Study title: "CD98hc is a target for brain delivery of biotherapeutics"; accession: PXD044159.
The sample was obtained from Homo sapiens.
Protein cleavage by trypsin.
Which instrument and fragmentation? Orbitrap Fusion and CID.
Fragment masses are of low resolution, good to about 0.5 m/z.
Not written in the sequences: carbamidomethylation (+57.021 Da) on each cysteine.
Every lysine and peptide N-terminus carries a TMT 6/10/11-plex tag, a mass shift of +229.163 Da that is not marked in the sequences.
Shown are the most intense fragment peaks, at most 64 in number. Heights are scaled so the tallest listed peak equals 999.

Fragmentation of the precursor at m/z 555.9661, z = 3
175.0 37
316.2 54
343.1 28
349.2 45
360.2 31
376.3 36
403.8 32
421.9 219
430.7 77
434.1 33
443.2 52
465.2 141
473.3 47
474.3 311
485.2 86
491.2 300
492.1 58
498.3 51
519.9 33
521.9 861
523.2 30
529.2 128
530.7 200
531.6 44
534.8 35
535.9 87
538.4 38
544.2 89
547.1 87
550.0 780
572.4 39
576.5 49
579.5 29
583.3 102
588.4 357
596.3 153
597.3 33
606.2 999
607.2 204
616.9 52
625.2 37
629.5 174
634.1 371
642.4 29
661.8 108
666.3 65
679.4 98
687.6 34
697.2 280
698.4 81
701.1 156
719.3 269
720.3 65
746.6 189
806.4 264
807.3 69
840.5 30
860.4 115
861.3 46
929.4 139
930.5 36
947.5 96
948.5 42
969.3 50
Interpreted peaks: 175.0 = y1 +R | 434.1 = y3 +CV | 491.2 = y4 +G | 606.2 = y5 +D | 719.3 = y6 +I | 360.2 = y6(2+) | 806.4 = y7 +S | 403.8 = y7(2+) | 969.3 = y8 +Y | 485.2 = y8(2+) | 535.9 = y9(2+) +T | 634.1 = y11(2+) +PV | 343.1 = b1 +I | 596.3 = b4 +GPV | 860.4 = b6 +TY | 430.7 = b6(2+) | 947.5 = b7 +S | 474.3 = b7(2+) | 530.7 = b8(2+) +I | 588.4 = b9(2+) +D | 616.9 = b10(2+) +G | 746.6 = b12(2+) +CV | 679.4 = b5-H2O | 421.9 = b6-H2O(2+) | 465.2 = b7-H2O(2+) | 521.9 = b8-H2O(2+) | 697.2 = b11(2+) or b5 | 550.0 = parent-H2O(3+) | 492.1 = y4+i | 597.3 = b4+i | 607.2 = y5+i | 720.3 = y6+i | 807.3 = y7+i | 861.3 = b6+i | 948.5 = b7+i
Call: IGPVTYSIDGCVR
Certainty: 0.99
Theoretical neutral mass: 1664.8759 Da; Intensity explained: 79%; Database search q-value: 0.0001; Protein: Laminin subunit alpha-2 (LAMA2, P24043); Residues: 2899-2911; Measured neutral mass: 1664.876 Da; Order not fixed by the main ion series: P3-V4, C11-V12